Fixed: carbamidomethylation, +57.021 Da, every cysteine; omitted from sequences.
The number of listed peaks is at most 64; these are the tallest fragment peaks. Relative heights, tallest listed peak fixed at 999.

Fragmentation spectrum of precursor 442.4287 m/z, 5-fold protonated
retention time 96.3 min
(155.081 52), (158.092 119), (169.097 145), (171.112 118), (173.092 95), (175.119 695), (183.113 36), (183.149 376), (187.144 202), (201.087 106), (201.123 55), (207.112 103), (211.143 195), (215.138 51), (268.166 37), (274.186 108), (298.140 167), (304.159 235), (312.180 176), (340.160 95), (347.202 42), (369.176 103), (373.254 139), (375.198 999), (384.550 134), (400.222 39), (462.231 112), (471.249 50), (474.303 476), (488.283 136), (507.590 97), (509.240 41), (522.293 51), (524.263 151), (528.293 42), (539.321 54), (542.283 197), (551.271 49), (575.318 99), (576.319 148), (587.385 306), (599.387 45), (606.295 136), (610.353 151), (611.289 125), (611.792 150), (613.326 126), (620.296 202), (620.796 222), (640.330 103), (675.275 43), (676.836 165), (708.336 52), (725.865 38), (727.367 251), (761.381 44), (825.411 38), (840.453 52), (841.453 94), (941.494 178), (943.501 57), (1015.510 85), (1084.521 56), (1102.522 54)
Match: DGDHIHLNLSHLPAEALAER, very strong, 99%
Formula: C95H150N30O31 | Precursor mass error: -0.5 ppm | Organism: Ruegeria pomeroyi | Precursor neutral mass: 2207.107 Da
Assigned peaks:
mz,ion
175.119,y1 +R
304.159,y2 +E
375.198,y3 +A
488.283,y4 +L
675.275,b6
1015.510,b9 +LNL
1102.522,b10 +S
620.296,b11++ +H
676.836,b12++ +L
507.590,b14+++ +PA
825.411,b15++ +E
158.092,y1-NH3
471.249,y4-NH3
542.283,y5-NH3
1084.521,b10-H2O
611.289,b11-H2O++
611.792,b11-NH3++
298.140,PAE internal
369.176,PAEA internal
620.796,b11++ isotope
Probable co-eluting peptide: GIPLTLNAVMHR (3+), giving b2 171.112, b3 268.166, y2 312.180, y5 613.326, y6 727.367, y7 840.453, y8 941.494

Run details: The study's record names Alteromonas macleodii and Ruegeria pomeroyi DSS-3. Recorded for this sample: strain: DSS-3; material: cells; medium: acetate. Enzyme: trypsin. Analysis was carried out on Orbitrap Fusion.